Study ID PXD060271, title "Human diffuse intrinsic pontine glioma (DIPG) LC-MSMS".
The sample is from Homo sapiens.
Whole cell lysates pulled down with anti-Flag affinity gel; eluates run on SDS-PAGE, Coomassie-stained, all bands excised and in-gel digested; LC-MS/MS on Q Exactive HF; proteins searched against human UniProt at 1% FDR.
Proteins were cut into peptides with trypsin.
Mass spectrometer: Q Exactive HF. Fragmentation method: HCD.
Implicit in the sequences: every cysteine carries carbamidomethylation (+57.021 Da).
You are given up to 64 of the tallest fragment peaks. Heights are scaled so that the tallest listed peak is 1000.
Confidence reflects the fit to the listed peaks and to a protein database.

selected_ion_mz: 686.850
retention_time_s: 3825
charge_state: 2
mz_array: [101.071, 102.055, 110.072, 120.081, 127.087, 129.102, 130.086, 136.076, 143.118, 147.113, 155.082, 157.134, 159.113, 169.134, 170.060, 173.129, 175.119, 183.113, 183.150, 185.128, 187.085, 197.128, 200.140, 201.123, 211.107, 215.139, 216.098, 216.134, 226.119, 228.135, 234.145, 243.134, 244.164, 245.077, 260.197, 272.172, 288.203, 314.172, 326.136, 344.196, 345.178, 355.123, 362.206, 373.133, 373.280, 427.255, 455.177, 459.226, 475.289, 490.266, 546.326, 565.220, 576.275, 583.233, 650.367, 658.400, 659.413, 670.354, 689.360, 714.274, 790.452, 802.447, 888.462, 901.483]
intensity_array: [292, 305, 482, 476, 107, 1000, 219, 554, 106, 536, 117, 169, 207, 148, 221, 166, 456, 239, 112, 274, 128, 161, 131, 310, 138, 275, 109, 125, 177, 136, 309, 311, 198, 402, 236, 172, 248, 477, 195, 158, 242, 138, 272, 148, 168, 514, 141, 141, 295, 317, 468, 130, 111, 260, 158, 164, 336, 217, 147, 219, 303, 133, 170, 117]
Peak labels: {"147.113": "y1 +K", "234.145": "y2 +S", "362.206": "y3 +Q", "475.289": "y4 +I", "546.326": "y5 +A", "659.413": "y6 +L", "790.452": "y7 +M", "211.107": "b2 +[Glu->pyro-Glu]-EV", "326.136": "b3 +D", "455.177": "b4 +E", "583.233": "b5 +Q", "714.274": "b6 +M", "129.102": "y1-H2O", "130.086": "y1-NH3", "216.134": "y2-H2O", "344.196": "y3-H2O", "345.178": "y3-NH3", "901.483": "y8-NH3", "565.220": "b5-H2O", "183.113": "a2", "355.123": "int. DEQ-H2O", "373.133": "int. DEQ", "101.071": "imm(Q)", "102.055": "imm(E)"}
Interpretation: [Glu->pyro-Glu]-EVDEQMLAIQSK (0.75) or something unlisted (0.25)